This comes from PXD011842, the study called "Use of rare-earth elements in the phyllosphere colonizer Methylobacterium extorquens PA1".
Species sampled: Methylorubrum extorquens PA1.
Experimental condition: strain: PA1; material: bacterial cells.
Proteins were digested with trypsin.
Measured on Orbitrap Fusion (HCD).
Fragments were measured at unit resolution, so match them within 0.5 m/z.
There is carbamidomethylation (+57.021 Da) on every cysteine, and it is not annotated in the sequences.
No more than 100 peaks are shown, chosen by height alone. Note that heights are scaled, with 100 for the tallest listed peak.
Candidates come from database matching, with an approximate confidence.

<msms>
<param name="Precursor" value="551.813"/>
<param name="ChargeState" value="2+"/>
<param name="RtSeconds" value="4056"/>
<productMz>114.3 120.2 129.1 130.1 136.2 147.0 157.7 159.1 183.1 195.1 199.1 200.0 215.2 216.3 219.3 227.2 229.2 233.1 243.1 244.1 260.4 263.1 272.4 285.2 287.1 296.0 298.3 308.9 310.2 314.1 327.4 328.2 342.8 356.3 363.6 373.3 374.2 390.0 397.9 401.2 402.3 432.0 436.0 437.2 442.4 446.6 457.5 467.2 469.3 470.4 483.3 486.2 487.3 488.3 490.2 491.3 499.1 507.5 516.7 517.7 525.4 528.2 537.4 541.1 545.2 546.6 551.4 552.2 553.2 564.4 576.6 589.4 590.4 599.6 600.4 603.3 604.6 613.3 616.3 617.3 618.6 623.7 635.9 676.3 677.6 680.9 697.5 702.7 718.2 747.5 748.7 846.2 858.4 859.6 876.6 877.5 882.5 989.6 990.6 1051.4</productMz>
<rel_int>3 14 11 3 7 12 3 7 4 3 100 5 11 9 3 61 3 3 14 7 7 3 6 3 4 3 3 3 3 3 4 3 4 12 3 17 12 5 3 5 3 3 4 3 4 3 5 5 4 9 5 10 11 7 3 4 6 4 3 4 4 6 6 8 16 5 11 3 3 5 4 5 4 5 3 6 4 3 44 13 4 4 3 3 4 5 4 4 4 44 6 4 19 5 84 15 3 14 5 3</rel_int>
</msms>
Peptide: ILEMAGDLIK - secure, 99%
Elemental formula: C49H87N11O15S
Theoretical neutral mass: 1101.6104 Da
Matched intensity: 57%
Cleavages seen: 7 of 9
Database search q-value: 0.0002
Source protein: Transcription-repair-coupling factor (mfd, A0AAX3WE50)
Order not shown by the fragments: G6-D7
Explained peaks:
m/z 129.1: y1-H2O+
m/z 147.0: y1+
m/z 199.1: a2+
m/z 227.2: b2+
m/z 243.1: y2-NH3+
m/z 356.3: b3+
m/z 373.3: y3+
m/z 469.3: b4-H2O+
m/z 487.3: b4+
m/z 545.2: y5+
m/z 616.3: y6+
m/z 617.3: y6+ isotope
m/z 747.5: y7+
m/z 748.7: y7+ isotope
m/z 858.4: y8-H2O+
m/z 876.6: y8+
m/z 877.5: y8+ isotope
m/z 989.6: y9+
m/z 990.6: y9+ isotope